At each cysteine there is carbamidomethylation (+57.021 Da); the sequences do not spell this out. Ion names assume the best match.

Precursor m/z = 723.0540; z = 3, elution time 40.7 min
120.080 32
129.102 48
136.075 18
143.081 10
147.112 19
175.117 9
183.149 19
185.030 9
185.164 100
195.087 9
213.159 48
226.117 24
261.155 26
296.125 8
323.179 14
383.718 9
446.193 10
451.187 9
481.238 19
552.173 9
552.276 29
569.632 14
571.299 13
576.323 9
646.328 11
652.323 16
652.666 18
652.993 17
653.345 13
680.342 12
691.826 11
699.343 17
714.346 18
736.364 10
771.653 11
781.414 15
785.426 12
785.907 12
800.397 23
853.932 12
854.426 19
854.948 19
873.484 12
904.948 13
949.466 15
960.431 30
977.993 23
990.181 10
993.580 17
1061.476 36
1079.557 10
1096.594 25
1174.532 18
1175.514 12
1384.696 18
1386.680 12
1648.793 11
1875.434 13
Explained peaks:
147.112 → y1
261.155 → y2
481.238 → y4
552.276 → y5
699.343 → y6
800.397 → y7
1061.476 → y9
1384.696 → y12
853.932 → y15(2+)
977.993 → y17(2+)
213.159 → b2
993.580 → b9
129.102 → y1-H2O
383.718 → b7-NH3(2+)
185.164 → a2
195.087 → int(HG)
323.179 → int(HGK)
120.080 → immonium F
136.075 → immonium Y
Leading candidate: LVFTHGKPLLTCTFAGYNK (99%)
Chemical formula: C101H155N25O26S | Monoisotopic mass: 2166.1296 Da | Share of listed intensity explained: 49% | Bond coverage: 11 of 18 | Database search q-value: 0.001 | Protein match: Mitotic checkpoint protein bub-3 (bub-3, Q9XWH0) | Residues: 64-82 | Taxon: Caenorhabditis elegans | Observed mass: 2166.140 Da

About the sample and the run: Sample: Caenorhabditis elegans. Sample details: material: embryos; treatment: heat stress (26 °C); extract: GFP-Trap immunoprecipitation. The proteins underwent trypsin digestion. Peptides were fragmented with HCD and the spectra were recorded on Orbitrap Exploris 480.